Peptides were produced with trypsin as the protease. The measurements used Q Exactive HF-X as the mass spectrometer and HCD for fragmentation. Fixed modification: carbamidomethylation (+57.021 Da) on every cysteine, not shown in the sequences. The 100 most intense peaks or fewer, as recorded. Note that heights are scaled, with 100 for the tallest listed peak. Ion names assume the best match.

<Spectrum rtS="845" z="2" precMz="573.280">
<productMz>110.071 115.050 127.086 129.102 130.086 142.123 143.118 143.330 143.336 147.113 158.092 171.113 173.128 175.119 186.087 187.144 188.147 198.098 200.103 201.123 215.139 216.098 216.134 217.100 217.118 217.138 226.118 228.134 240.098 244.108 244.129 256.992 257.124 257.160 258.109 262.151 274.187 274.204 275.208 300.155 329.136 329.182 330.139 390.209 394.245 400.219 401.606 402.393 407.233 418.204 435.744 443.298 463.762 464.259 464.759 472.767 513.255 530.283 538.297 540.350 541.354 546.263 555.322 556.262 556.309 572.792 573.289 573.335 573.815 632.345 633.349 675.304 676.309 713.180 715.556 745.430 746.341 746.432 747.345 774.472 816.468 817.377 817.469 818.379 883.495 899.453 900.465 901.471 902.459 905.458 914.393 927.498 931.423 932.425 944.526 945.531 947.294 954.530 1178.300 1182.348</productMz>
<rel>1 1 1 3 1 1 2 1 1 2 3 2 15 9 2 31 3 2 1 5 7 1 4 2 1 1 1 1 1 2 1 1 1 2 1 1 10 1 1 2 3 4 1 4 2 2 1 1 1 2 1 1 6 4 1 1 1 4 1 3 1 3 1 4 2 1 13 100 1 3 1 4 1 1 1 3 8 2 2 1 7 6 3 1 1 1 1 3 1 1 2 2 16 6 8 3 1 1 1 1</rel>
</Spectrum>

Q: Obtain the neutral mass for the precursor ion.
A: Neutral mass = 2 × (m/z − 1.00728) = 1144.545 Da.

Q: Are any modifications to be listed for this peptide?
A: No, none.

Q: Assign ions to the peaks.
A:
- 175.119: y1
- 418.204: y4
- 546.263: y5
- 675.304: y6
- 746.341: y7
- 817.377: y8
- 931.423: y9
- 215.139: b2
- 329.182: b3
- 400.219: b4
- 158.092: y1-NH3
- 914.393: y9-NH3
- 187.144: a2
- 257.124: internal NAA
- 188.147: a2 M+1
- 676.309: y6 M+1
- 747.345: y7 M+1
- 818.379: y8 M+1
- 932.425: y9 M+1

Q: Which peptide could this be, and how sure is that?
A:
* TINAAEQGGER | 0.99

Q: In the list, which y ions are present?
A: y1, y4, y5, y6, y7, y8 and y9.

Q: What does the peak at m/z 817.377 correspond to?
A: m/z 817.377 is assigned as y8, that is, the last 8 residues (AAEQGGER), charge 1+.

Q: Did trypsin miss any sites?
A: The peptide contains none.

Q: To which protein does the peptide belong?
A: Chloride channel protein (A0A0F7SJB9), residues 704 to 714.